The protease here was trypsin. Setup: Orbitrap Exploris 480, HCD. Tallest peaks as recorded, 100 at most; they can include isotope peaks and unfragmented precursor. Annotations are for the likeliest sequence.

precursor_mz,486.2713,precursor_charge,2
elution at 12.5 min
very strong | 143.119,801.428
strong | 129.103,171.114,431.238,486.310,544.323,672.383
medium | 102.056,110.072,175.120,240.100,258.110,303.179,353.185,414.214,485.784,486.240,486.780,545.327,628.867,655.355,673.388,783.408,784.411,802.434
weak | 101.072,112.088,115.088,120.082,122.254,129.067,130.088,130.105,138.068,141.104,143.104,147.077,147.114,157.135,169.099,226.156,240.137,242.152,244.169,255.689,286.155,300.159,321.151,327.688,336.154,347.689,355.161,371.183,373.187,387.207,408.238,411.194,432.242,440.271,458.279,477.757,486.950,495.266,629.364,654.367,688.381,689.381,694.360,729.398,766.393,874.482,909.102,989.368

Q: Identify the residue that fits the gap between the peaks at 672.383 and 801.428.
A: The residue matching the gap of 129.045 is glutamate (E), residue mass 129.043.

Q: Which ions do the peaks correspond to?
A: 175.120: y1 | 303.179: y2 | 431.238: y3 | 544.323: y4 | 672.383: y5 | 801.428: y6 | 171.114: b2 | 300.159: b3 | 286.155: y2-17 | 414.214: y3-17 | 655.355: y5-17 | 783.408: y6-18 | 411.194: b4-17 | 143.119: a2 | 477.757: parent-17^2+ | 240.100: internal EQ-18 | 242.152: internal QL | 258.110: internal EQ | 101.072: Imm-Q | 102.056: Imm-E | 112.088: Imm-R-17 | 432.242: y3 isotope | 545.327: y4 isotope | 673.388: y5 isotope | 784.411: y6-18 isotope | 802.434: y6 isotope

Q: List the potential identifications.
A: GLEQLQQR
How sure: 0.99